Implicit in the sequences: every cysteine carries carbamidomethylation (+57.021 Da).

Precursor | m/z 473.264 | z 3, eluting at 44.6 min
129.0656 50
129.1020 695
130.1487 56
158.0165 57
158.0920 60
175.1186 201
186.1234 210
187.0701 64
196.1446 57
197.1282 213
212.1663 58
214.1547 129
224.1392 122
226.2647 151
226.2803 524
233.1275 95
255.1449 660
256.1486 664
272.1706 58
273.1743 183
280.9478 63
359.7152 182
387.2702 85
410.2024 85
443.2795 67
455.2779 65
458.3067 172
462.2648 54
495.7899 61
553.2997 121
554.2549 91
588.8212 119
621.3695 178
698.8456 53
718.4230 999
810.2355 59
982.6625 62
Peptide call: QLADSGKPYAIVR (secure, 99%)
Formula: C63H104N18O19
Theoretical neutral mass: 1416.7725 Da
Protein: Uncharacterized protein (CHLRE_02g081250v5, A0A2K3E0L8)
Location: 237-249
Organism: Chlamydomonas reinhardtii
Order not fixed by the main ion series: Q1-L2, S5-K7, I11-V12
Fragment ions:
718.4230	y6
175.1186	y1
359.7152	y6^2+
621.3695	y5
458.3067	y4
214.1547	a2
224.1392	b2-18
553.2997	y10^2+
588.8212	y11^2+
554.2549	b6-18
410.2024	b4-18
387.2702	y3
495.7899	y9^2+
158.0920	y1-17

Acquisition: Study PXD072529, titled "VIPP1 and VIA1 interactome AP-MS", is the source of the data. Organisms in this study: Synechocystis sp. PCC 6803 and Chlamydomonas reinhardtii. The sample: extract: co-immunoprecipitation eluate, in-gel trypsin digest. Peptides were generated by digestion with trypsin. Precursor fragmentation: HCD.